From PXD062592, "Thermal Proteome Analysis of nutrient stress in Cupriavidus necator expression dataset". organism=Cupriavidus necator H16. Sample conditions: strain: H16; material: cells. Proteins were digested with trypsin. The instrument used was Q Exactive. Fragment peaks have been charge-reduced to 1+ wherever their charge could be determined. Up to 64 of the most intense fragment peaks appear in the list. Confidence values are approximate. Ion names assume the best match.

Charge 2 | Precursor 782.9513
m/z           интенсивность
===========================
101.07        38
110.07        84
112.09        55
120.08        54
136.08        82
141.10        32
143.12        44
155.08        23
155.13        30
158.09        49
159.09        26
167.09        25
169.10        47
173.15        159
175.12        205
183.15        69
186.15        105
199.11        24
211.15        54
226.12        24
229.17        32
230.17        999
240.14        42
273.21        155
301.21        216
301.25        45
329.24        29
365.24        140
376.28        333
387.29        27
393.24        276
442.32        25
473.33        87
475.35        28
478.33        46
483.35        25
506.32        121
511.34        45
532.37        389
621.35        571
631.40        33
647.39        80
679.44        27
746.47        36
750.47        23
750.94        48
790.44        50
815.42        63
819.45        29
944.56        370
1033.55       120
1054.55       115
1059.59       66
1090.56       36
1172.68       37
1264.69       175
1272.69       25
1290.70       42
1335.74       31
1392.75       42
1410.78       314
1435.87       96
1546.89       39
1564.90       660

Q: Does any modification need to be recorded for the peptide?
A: Yes. On the peptide: a TMT 6/10/11-plex tag on the N-terminus and a TMT 6/10/11-plex tag on K10.

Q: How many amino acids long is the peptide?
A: Residues: 10.

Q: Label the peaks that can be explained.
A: y1 (376.28), y2 (475.35), y3 (532.37), y4 (647.39), y5 (746.47), y7 (944.56), y8 (1059.59), y9 (1172.68), b1 (393.24), b2 (506.32), b3 (621.35), b5 (819.45), b7 (1033.55), b8 (1090.56), a1 (365.24), a2 (478.33), precursor (1564.90), immonium Y (136.08), intact tag (230.17)

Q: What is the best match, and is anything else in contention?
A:
  (+229.16)-YIDPTVDGVK(+229.16) (confidence 99%)